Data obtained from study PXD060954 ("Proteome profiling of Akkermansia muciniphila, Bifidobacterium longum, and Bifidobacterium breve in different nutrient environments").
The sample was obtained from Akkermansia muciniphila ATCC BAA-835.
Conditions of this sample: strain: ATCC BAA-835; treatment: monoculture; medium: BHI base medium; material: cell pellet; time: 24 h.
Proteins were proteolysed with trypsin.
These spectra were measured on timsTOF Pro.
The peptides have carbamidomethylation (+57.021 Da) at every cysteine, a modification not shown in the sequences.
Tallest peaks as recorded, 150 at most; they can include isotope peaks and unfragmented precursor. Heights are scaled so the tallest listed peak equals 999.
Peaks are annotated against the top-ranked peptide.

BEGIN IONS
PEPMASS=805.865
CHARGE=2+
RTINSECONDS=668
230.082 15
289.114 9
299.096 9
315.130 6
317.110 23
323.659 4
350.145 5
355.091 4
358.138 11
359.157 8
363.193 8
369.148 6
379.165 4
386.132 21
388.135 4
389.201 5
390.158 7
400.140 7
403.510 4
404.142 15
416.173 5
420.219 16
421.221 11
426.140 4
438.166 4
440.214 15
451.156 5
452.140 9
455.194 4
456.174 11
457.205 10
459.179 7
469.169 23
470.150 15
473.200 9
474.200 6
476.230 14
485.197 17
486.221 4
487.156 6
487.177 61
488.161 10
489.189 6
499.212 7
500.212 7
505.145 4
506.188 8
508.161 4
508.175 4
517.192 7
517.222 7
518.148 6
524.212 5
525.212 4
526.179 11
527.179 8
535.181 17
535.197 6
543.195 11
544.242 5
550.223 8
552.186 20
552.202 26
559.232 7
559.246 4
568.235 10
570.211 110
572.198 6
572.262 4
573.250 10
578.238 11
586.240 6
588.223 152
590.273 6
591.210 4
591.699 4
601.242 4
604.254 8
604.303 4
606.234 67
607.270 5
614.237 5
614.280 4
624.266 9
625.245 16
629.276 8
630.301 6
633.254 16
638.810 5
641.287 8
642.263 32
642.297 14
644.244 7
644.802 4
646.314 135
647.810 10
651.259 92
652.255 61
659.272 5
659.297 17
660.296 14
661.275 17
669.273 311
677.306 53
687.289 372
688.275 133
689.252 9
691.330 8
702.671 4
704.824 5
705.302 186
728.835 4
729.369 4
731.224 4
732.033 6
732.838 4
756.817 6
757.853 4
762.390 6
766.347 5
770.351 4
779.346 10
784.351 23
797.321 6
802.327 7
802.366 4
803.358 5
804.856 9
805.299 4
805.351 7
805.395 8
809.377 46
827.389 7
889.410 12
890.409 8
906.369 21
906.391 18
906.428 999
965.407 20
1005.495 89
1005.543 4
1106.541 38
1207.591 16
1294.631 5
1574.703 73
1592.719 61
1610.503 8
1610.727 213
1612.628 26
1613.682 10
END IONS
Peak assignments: 363.193 (y3) | 420.219 (y4) | 646.314 (y6) | 809.377 (y7) | 906.428 (y8) | 1005.495 (y9) | 1106.541 (y10) | 1207.591 (y11) | 604.303 (y11^2) | 1294.631 (y12) | 647.810 (y12^2) | 691.330 (y13^2) | 317.110 (b3) | 404.142 (b4) | 606.234 (b6) | 705.302 (b7) | 965.407 (b9) | 889.410 (y8-NH3) | 638.810 (y12-H2O^2) | 299.096 (b3-H2O) | 386.132 (b4-H2O) | 487.177 (b5-H2O) | 488.161 (b5-NH3) | 588.223 (b6-H2O) | 687.289 (b7-H2O) | 688.275 (b7-NH3) | 784.351 (b8-H2O) | 289.114 (a3) | 578.238 (a6) | 677.306 (a7) | 1610.727 (parent) | 389.201 (int STTV) | 390.158 (int NSST) | 544.242 (int PYPEG) | 890.409 (y8-NH3 iso1)
Possible peptides:
- DNSSTTVPYPEGSTR, 0.99
Molecular formula: C66H103N19O28 | Theoretical neutral mass: 1609.7220 Da | Bonds covered: 10 of 14 | Taxon: Akkermansia muciniphila | Observed mass: 1609.715 Da | Residues the ladder does not order: D1-N2, P10-E11, S13-R15